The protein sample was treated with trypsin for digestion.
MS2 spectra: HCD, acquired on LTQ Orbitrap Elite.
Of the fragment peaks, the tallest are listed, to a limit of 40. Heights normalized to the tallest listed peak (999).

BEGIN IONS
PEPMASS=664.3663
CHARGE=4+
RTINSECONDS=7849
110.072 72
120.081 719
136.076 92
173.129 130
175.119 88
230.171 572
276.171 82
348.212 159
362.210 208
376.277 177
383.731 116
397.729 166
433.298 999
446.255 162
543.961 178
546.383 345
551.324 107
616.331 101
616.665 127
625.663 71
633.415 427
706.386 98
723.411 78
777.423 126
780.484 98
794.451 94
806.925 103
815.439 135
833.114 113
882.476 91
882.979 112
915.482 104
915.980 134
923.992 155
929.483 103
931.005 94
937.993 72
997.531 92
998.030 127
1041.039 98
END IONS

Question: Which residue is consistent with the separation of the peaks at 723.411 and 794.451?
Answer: Gap of 71.040 observed, consistent with residue mass 71.037 for alanine (A).

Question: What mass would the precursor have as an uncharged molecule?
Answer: 2653.436 Da; that is (m/z − 1.00728) times 4.

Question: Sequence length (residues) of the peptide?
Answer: It contains 20 residues.

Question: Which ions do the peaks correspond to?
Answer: 110.072: Imm-H; 120.081: Imm-F; 230.171: tag ion; 362.210: b4(2+); 376.277: y1; 397.729: b5(2+); 433.298: y2; 446.255: b6(2+); 543.961: b12(3+); 546.383: y3; 551.324: b8(2+); 625.663: b15(3+); 633.415: y4; 706.386: b4-17; 723.411: b4; 780.484: y5; 794.451: b5; 806.925: b12-17(2+); 815.439: b12(2+); 882.476: y14(2+); 882.979: y14(2+) iso1; 929.483: b15-17(2+); 931.005: y15(2+); 937.993: b15(2+)

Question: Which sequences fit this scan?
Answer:
1. (tmt)-HRAEAPPLQREDSGTFSLGK(tmt) (confidence 0.99)